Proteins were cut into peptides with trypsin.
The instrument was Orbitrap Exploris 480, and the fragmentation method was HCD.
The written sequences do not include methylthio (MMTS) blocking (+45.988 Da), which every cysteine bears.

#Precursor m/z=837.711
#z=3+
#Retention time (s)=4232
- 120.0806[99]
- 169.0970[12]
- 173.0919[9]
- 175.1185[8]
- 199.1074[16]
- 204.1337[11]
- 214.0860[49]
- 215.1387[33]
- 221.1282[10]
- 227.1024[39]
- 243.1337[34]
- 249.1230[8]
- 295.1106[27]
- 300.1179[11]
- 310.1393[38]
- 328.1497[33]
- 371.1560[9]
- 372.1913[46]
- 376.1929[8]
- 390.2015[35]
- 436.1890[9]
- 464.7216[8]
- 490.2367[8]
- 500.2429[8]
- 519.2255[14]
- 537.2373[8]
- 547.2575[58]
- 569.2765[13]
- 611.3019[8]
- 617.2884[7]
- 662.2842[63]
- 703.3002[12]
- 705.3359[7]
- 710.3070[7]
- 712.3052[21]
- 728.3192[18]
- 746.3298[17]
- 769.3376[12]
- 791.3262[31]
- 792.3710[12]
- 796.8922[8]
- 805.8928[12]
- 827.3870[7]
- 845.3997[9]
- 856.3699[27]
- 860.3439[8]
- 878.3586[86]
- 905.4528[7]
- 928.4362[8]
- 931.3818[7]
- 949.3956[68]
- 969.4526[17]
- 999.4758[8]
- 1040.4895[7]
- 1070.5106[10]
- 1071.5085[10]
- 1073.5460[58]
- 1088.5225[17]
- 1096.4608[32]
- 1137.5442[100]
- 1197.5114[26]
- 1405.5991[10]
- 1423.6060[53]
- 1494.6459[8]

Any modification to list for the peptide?
Yes: deamidation on N20.

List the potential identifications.
ESTAGSNVVTAAPETFASEN(deam)GNSNR
How sure: 99%

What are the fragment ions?
| m/z | ion |
|---|---|
| 120.0806 | immonium F |
| 169.0970 | internal-AP |
| 173.0919 | internal-TA |
| 175.1185 | y1 |
| 199.1074 | internal-PE-CO |
| 221.1282 | internal-TF-CO |
| 227.1024 | internal-PE |
| 249.1230 | internal-TF |
| 300.1179 | b3-H2O |
| 310.1393 | internal-PET-H2O |
| 328.1497 | internal-PET |
| 371.1560 | b4-H2O |
| 376.1929 | y3 |
| 490.2367 | y4 |
| 547.2575 | y5 |
| 662.2842 | y6 |
| 703.3002 | y13-H2O++ |
| 712.3052 | y13++ |
| 728.3192 | b8-H2O |
| 746.3298 | b8 |
| 791.3262 | y7 |
| 827.3870 | b9-H2O |
| 845.3997 | b9 |
| 860.3439 | y8-H2O |
| 878.3586 | y8 |
| 928.4362 | b10-H2O |
| 931.3818 | y9-H2O |
| 949.3956 | y9 |
| 999.4758 | b11-H2O |
| 1070.5106 | b12-H2O |
| 1071.5085 | b12-H2O isotope |
| 1088.5225 | b12 |
| 1096.4608 | y10 |
| 1197.5114 | y11 |
| 1405.5991 | y13-H2O |
| 1423.6060 | y13 |
| 1494.6459 | y14 |

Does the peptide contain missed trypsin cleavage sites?
No.

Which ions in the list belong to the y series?
y1, y3, y4, y5, y6, y7, y8, y9, y10, y11, y13 and y14.

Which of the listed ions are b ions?
b8, b9 and b12.

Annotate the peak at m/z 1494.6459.
m/z 1494.6459 is due to y14, that is, the last 14 residues (APETFASENGNSNR), charge 1+.